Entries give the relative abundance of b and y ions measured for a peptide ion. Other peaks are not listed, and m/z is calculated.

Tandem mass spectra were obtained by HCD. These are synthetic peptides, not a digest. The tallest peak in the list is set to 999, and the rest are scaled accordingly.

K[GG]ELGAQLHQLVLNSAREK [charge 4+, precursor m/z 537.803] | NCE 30
147.113 / 120 = y1
243.140 / 30 = b3 2+
295.666 / 120 = y5 2+
352.688 / 190 = y6 2+
372.188 / 200 = b2
409.230 / 220 = y7 2+
432.246 / 170 = y11 3+
485.272 / 200 = b3
496.270 / 130 = b8 2+
503.294 / 290 = y4
515.306 / 150 = y9 2+
555.313 / 420 = y15 3+
560.299 / 569 = b9 2+
579.336 / 210 = y10 2+
590.326 / 659 = y5
593.008 / 609 = y16 3+
613.330 / 60 = b5
616.841 / 969 = b10 2+
647.865 / 310 = y11 2+
666.375 / 639 = b11 2+
704.369 / 999 = y6
722.917 / 190 = b12 2+
741.389 / 150 = b6
768.436 / 100 = y13 2+
803.955 / 60 = y14 2+
817.453 / 450 = y7
832.466 / 320 = y15 2+
854.473 / 110 = b7
889.008 / 90 = y16 2+
916.521 / 110 = y8
1029.605 / 80 = y9

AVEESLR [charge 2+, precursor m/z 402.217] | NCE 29
171.113 / 300 = b2
175.119 / 190 = y1
288.203 / 40 = y2
300.155 / 10 = b3
375.235 / 150 = y3
504.278 / 240 = y4
633.320 / 999 = y5
732.389 / 40 = y6

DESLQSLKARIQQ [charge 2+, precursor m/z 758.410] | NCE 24
147.076 / 549 = y1
245.077 / 300 = b2
275.135 / 110 = y2
332.109 / 240 = b3
388.219 / 60 = y3
445.193 / 160 = b4
472.288 / 50 = y8 2+
536.317 / 170 = y9 2+
544.320 / 180 = y4
564.804 / 50 = b10 2+
573.251 / 90 = b5
592.859 / 160 = y10 2+
615.357 / 440 = y5
621.346 / 40 = b11 2+
636.375 / 519 = y11 2+
660.284 / 120 = b6
685.375 / 779 = b12 2+
700.896 / 999 = y12 2+
743.452 / 440 = y6
773.368 / 80 = b7
856.536 / 170 = y7
943.568 / 450 = y8
972.500 / 90 = b9
1071.627 / 220 = y9
1128.601 / 70 = b10
1241.685 / 120 = b11

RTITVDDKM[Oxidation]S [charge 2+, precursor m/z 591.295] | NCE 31
253.085 / 420 = y2
371.240 / 70 = b3
381.180 / 80 = y3
465.256 / 40 = b8 2+
472.288 / 60 = b4
496.207 / 160 = y4
538.774 / 230 = b9 2+
571.356 / 140 = b5
611.234 / 60 = y5
686.383 / 410 = b6
801.410 / 420 = b7
929.505 / 999 = b8
1025.482 / 30 = y9

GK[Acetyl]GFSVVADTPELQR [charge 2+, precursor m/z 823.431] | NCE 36
175.119 / 240 = y1
228.134 / 420 = b2
285.156 / 500 = b3
303.178 / 60 = y2
416.262 / 190 = y3
432.224 / 40 = b4
519.256 / 30 = b5
545.304 / 40 = y4
642.357 / 380 = y5
681.357 / 10 = y12 2+
743.405 / 999 = y6
858.432 / 280 = y7
929.469 / 589 = y8
1028.537 / 729 = y9
1127.605 / 260 = y10
1214.638 / 440 = y11
1361.706 / 60 = y12
1418.727 / 200 = y13

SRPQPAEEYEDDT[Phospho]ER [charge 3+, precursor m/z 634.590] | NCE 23
175.119 / 140 = y1
244.140 / 250 = b2
283.656 / 420 = b5 2+
304.162 / 110 = y2
319.174 / 440 = b6 2+
383.696 / 450 = b7 2+
448.217 / 709 = b8 2+
469.252 / 679 = b4
504.171 / 539 = y7 2+
529.749 / 490 = b9 2+
568.693 / 90 = y8 2+
594.270 / 480 = b10 2+
600.203 / 100 = y4
633.214 / 100 = y9 2+
637.342 / 440 = b6
715.229 / 829 = y5
717.259 / 260 = y11 2+
766.384 / 539 = b7
829.815 / 180 = y13 2+
844.272 / 839 = y6
895.427 / 999 = b8
1007.335 / 699 = y7
1058.490 / 180 = b9
1136.378 / 300 = y8
1265.421 / 180 = y9

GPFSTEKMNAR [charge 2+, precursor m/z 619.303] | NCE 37
155.081 / 799 = b2
175.119 / 270 = y1
246.156 / 40 = y2
302.150 / 180 = b3
360.199 / 100 = y3
389.182 / 50 = b4
468.732 / 90 = y8 2+
491.239 / 320 = y4
542.266 / 40 = y9 2+
590.793 / 40 = y10 2+
619.334 / 909 = y5
748.377 / 400 = y6
849.425 / 509 = y7
936.457 / 999 = y8
1083.525 / 519 = y9

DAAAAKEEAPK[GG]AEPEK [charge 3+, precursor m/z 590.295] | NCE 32
147.113 / 190 = y1
187.071 / 509 = b2
258.108 / 290 = b3
329.146 / 70 = b4
373.208 / 460 = y3
400.183 / 60 = b5
456.743 / 999 = y7 2+
492.261 / 90 = y8 2+
502.251 / 80 = y4
573.288 / 320 = y5
657.320 / 60 = b7
685.352 / 220 = y11 2+
720.870 / 350 = y12 2+
747.365 / 50 = b14 2+
756.389 / 390 = y13 2+
786.363 / 190 = b8
791.907 / 519 = y14 2+
815.426 / 90 = y6
827.426 / 50 = y15 2+
857.400 / 230 = b9
912.479 / 529 = y7
983.516 / 120 = y8
1112.558 / 150 = y9
1241.601 / 180 = y10